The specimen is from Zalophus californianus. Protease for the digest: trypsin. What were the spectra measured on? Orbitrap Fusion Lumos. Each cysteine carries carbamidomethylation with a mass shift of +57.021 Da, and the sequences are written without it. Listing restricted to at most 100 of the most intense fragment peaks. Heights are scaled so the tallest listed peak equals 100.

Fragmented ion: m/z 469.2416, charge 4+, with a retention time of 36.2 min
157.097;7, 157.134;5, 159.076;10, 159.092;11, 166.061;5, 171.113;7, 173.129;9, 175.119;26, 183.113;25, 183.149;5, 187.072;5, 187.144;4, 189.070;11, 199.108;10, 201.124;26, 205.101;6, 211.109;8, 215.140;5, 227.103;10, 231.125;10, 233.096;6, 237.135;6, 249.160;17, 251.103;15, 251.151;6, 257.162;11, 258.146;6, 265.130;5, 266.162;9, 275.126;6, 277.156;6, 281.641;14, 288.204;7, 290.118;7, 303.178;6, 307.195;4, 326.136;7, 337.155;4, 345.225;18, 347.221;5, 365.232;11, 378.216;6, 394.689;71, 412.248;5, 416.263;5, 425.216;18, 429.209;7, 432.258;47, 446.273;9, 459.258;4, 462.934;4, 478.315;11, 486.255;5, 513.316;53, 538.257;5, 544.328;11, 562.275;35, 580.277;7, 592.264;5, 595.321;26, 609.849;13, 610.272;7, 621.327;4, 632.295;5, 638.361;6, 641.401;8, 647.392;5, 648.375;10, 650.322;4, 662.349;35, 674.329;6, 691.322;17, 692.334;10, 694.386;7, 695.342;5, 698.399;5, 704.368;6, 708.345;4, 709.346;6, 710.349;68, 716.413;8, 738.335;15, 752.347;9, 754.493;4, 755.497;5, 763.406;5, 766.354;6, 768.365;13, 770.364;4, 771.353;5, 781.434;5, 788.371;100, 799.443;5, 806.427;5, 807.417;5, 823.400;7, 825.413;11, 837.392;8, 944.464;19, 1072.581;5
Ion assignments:
- y1, 175.119
- y3, 425.216
- y4, 562.275
- y4++, 281.641
- y5, 691.322
- y6, 788.371
- y6++, 394.689
- y8, 944.464
- y9++, 538.257
- b2, 266.162
- b3, 365.232
- b4, 478.315
- b6, 698.399
- b7, 799.443
- y5-H2O++, 337.155
- y6-H2O, 770.364
- b3-H2O, 347.221
- b7-H2O, 781.434
- GTM internal, 290.118
First choice: KHVLYGTMGVPEHSYR
Match probability: 0.99
Modified residues: none | Formula: C84H128N24O23S | Theoretical neutral mass: 1872.9305 Da | Precursor error: +3.6 ppm | Bond coverage: 11 of 15 | Protein: Thy-1 membrane glycoprotein (THY1, A0A6J2BSW6) | Residues: 60-75 | Neutral mass: 1872.937 Da
Looks chimeric with: KEDLYLKPIQR/3 at m/z 468.27, with b2 258.146, y2 303.178, y3 416.263, b4 486.255, y4 513.316, y6 754.493